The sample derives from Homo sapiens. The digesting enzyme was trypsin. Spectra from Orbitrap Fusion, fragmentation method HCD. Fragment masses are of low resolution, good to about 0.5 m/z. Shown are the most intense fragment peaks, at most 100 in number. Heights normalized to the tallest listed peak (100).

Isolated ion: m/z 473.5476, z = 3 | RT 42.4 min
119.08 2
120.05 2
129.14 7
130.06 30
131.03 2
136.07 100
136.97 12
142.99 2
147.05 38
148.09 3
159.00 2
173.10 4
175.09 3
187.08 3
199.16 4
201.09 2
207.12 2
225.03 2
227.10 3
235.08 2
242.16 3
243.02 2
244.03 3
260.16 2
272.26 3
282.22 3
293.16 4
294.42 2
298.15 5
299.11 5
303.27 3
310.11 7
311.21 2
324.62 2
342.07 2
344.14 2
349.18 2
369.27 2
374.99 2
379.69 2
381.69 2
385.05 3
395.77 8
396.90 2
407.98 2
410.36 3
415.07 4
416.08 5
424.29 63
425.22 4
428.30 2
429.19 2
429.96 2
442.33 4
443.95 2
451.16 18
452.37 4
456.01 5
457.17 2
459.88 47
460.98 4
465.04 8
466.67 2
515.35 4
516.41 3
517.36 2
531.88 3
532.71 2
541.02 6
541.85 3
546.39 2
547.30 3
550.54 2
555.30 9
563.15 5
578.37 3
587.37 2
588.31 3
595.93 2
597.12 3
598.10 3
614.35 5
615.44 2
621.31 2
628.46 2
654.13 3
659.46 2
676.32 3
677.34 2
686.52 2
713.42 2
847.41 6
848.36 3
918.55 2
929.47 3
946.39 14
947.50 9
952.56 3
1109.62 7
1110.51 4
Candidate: C(cam)HAGHLNGVYYQ (99%)
Mods: carbamidomethylation on C1
Neutral mass: 1417.621 Da
Ions assigned: y1+ at 147.05, y2+ at 310.11, b2+ at 298.15, b5+ at 563.15, b6+ at 676.32, b7++ at 395.77, b8+ at 847.41, b8++ at 424.29, b9+ at 946.39, b10++ at 555.30, y1-NH3+ at 130.06, Y immonium at 136.07, b6+ iso1 at 677.34, b8+ iso1 at 848.36, b9+ iso1 at 947.50